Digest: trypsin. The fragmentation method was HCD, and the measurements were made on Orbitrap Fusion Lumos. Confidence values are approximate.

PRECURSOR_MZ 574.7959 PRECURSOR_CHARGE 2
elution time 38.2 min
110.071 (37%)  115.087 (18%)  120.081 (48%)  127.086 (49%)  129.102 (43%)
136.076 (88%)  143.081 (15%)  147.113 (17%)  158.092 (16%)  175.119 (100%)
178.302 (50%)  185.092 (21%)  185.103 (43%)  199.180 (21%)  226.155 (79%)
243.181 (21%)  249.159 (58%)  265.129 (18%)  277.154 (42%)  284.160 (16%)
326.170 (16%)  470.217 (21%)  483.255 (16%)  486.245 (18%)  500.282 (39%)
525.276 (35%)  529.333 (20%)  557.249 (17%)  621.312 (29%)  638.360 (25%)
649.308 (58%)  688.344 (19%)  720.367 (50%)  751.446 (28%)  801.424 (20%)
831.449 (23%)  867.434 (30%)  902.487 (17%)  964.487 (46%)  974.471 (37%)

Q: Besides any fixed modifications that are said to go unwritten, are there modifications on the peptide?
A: Yes. The peptide carries the following: formylation on the N-terminus.

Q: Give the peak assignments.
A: y1 +R at 175.12 | y4 +PLD at 500.28 | y6 +GY at 720.37 | y7 +F at 867.43 | y8 +P at 964.49 | b1 +(+27.99)-R at 185.10 | b4 +PFG at 486.25 | b5 +Y at 649.31 | b8 +PLD at 974.47 | y1-17 at 158.09 | y4-17 at 483.26 | b2-17 at 265.13 | a5 at 621.31 | PLD internal at 326.17 | imm F at 120.08 | imm Y at 136.08

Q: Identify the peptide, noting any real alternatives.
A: (+27.99)-RPFGYPLDR (probable, 90%)

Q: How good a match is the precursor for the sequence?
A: The error is -0.2 ppm relative to the theoretical m/z of 574.7960.